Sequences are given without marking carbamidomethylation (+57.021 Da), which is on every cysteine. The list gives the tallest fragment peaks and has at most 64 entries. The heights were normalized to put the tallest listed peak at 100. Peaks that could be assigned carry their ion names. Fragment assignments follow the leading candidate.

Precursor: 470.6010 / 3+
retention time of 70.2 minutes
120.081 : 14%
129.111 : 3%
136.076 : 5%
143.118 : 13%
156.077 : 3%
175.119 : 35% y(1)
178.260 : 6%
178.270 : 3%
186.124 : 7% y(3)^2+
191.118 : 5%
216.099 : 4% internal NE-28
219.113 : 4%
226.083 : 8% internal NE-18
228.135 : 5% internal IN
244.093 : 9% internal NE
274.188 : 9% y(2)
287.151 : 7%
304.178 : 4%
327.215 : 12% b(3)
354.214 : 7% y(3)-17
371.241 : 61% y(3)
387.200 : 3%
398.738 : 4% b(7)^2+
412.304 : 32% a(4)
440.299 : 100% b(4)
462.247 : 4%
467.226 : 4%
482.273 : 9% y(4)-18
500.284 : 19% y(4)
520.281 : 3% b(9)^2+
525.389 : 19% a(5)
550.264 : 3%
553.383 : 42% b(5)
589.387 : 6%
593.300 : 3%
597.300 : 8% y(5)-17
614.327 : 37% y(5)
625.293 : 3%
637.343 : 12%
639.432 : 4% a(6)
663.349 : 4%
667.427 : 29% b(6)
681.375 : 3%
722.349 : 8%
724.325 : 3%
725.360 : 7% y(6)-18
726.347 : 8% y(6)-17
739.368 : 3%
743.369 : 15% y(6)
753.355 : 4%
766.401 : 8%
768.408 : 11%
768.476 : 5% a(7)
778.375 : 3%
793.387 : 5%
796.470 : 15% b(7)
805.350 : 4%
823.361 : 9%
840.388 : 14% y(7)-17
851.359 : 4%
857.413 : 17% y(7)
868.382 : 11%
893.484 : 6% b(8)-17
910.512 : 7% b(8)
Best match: RLGIINENEPVR, secure
Mods: none
Calculated mass: 1408.7787 Da
Backbone bonds with an ion: 9 of 11
Residues the ladder does not order: R1-G3

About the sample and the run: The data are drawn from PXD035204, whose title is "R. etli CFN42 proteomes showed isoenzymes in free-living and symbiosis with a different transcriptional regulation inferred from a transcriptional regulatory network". The sample is from Rhizobium etli CFN 42. Cells lysed in urea/CHAPS, reduced, alkylated with IAA, ethanol-precipitated, lysines chemically acetylated, trypsin-digested, SDC removed; nano-LC-MS/MS on Orbitrap, MaxQuant label-free identification. Sample conditions: strain: CFN42; material: free-living cells; setting: free-living culture; time: 6 h growth; medium: minimal medium with ammonium chloride and succinate. Proteins were proteolysed with trypsin. The mass spectrometer used was LTQ, with HCD as the fragmentation method.